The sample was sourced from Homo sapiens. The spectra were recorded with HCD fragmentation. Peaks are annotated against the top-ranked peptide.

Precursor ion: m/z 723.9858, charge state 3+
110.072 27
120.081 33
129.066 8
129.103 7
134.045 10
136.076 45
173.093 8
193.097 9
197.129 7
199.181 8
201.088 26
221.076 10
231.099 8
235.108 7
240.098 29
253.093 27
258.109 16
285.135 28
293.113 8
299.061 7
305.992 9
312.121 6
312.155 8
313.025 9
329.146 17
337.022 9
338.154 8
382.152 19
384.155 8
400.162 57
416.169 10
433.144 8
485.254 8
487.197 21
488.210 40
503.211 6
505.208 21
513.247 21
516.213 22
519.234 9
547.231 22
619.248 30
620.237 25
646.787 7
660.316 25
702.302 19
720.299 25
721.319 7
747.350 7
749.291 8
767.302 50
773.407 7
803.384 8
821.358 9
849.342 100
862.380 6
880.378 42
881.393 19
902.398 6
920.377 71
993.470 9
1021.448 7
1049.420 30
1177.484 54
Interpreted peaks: 849.342 = b7, 920.377 = b8, 400.162 = internal FDH, 1177.484 = b10, 767.302 = y6, 880.378 = y7, 488.210 = b4, 120.081 = immonium F, 619.248 = b5, 1049.420 = b9, 240.098 = internal EQ-18, 285.135 = internal HF, 110.072 = immonium H, 253.093 = internal DH, 201.088 = internal EA, 720.299 = b6, 620.237 = y5, 516.213 = b9-18^2+, 547.231 = internal FDHF, 505.208 = y4, 513.247 = internal IFDH, 487.197 = y4-18, 329.146 = internal AEQ, 258.109 = internal EQ, 134.045 = y1, 221.076 = y2, 416.169 = b7-18^2+, 993.470 = y8, 749.291 = y6-18, 231.099 = internal TE, 384.155 = y6^2+, 173.093 = internal EA-28, 235.108 = internal FS, 862.380 = y7-18
Matches:
1) SREDMTEAEQIIFDHFSD: very high, 99%
Modifications: none
Chemical formula: C92H136N24O35S
Calculated monoisotopic mass: 2168.9321 Da
Precursor error: +1.6 ppm
Matched intensity: 74%
Protein's organism: Homo sapiens